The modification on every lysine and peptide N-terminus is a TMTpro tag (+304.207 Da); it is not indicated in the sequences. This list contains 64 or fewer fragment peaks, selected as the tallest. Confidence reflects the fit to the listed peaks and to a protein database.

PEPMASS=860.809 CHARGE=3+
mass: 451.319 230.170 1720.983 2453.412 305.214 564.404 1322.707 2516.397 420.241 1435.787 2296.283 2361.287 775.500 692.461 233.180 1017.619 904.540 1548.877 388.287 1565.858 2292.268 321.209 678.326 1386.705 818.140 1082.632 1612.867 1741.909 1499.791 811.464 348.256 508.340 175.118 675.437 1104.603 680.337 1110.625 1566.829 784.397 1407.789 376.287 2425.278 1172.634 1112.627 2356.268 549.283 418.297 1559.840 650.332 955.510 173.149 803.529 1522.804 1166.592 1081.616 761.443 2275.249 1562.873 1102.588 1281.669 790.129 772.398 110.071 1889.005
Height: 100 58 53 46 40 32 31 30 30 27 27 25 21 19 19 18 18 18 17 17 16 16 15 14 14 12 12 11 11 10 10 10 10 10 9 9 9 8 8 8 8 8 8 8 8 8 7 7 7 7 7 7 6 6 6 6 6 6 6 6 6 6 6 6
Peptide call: DEEKM(ox)EILEM(ox)QLK (prob. 0.99)
Mods: oxidation on M5 and oxidation on M10 | Chemical formula: C93[13C]21H193N19[15N]6O36S2 | Matched intensity: 45% | Backbone bonds with an ion: 11 of 12 | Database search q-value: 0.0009 | Protein match: Tropomyosin alpha-4 chain (Tpm4, Q6IRU2) | Position in protein: 101-113 | Organism: Mus musculus | Precursor neutral mass: 2579.405 Da | Order taken from the database: M5-E6
Assigned peaks: [(451.319, "y1"), (564.404, "y2"), (692.461, "y3"), (1081.616, "y6"), (420.241, "b1"), (549.283, "b2"), (678.326, "b3"), (1110.625, "b4"), (1386.705, "b6"), (1499.791, "b7"), (1612.867, "b8"), (1741.909, "b9"), (675.437, "y3-NH3"), (775.500, "y4-CH4SO"), (904.540, "y5-CH4SO"), (1017.619, "y6-CH4SO"), (1322.707, "b6-CH4SO"), (1435.787, "b7-CH4SO"), (1548.877, "b8-CH4SO"), (650.332, "a3"), (1082.632, "a4"), (305.214, "tag ion")]

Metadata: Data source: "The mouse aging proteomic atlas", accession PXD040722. The sample was obtained from Mus musculus. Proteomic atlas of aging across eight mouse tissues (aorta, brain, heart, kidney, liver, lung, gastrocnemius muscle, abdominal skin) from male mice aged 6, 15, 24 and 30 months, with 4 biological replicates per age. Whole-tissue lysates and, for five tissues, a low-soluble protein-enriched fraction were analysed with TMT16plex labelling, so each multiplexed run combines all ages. Experimental condition: strain: C57BL/6J; genotype: wild type; mixed in run: ages 6, 15, 24 and 30 months. Proteins were proteolysed with trypsin. Instrument for these spectra: Orbitrap Fusion Lumos.